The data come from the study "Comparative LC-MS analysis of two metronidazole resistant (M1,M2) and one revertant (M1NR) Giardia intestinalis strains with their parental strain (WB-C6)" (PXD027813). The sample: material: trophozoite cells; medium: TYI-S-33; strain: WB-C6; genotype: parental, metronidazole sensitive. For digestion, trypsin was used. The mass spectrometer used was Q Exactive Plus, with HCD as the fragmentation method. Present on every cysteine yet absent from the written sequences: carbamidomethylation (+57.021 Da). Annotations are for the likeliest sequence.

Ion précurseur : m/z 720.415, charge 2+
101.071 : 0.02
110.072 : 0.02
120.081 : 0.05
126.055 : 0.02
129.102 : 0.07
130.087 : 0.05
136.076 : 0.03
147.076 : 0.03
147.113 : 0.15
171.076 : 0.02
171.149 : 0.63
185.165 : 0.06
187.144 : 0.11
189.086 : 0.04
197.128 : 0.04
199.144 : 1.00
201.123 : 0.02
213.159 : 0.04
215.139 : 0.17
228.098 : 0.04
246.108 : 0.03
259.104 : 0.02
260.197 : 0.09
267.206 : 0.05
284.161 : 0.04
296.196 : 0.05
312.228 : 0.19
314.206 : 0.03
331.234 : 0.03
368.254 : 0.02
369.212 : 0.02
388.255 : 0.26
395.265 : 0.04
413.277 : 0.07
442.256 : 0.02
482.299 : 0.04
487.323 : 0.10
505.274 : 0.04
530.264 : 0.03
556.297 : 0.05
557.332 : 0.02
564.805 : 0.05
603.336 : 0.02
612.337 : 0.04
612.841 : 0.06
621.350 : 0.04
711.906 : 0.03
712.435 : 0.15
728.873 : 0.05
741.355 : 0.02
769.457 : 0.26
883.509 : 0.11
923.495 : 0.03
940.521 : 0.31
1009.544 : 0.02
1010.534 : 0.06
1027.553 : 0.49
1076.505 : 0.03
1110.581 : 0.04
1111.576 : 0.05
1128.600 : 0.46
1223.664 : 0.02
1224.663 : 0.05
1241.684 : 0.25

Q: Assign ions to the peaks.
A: {"Q immonium": 101.07, "y(1)-H2O": 129.10, "y(1)-NH3": 130.09, "y(1)": 147.11, "TS-H2O internal": 171.08, "a(2)": 171.15, "VL-CO internal": 185.17, "LT-CO internal": 187.14, "TS internal": 189.09, "LT-H2O internal": 197.13, "b(2)": 199.14, "VL internal": 213.16, "LT internal": 215.14, "TSG-H2O internal": 228.10, "TSG internal": 246.11, "SGN internal": 259.10, "y(2)": 260.20, "b(3)": 312.23, "y(3)-NH3": 314.21, "y(3)": 331.23, "y(4)": 388.26, "b(4)-H2O": 395.27, "b(4)": 413.28, "y(9)²⁺": 442.26, "b(5)-H2O": 482.30, "y(5)": 487.32, "y(11)-H2O²⁺": 505.27, "b(6)": 557.33, "y(12)²⁺": 564.81, "y(13)-H2O²⁺": 612.34, "y(13)-H2O²⁺ iso1": 612.84, "y(13)²⁺": 621.35, "precursor-NH3²⁺": 711.91, "y(7)": 712.44, "y(8)": 769.46, "y(10)-NH3": 923.50, "y(10)": 940.52, "y(11)-H2O": 1009.54, "y(11)-NH3": 1010.53, "y(11)": 1027.55, "y(12)-H2O": 1110.58, "y(12)-NH3": 1111.58, "y(12)": 1128.60, "y(13)-H2O": 1223.66, "y(13)-NH3": 1224.66, "y(13)": 1241.68}

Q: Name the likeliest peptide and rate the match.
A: VVLTSGNGPQVGAIK
Estimated probability: 0.99
Runners-up: none found

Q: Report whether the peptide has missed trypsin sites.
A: Zero missed sites.

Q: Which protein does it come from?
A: Carbamate kinase (GL50803_0016453, A8BB85, Giardia intestinalis), residues 49 to 63.

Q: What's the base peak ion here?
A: The signal at m/z 199.144 is annotated b(2): the first 2 residues (VV), charge 1+.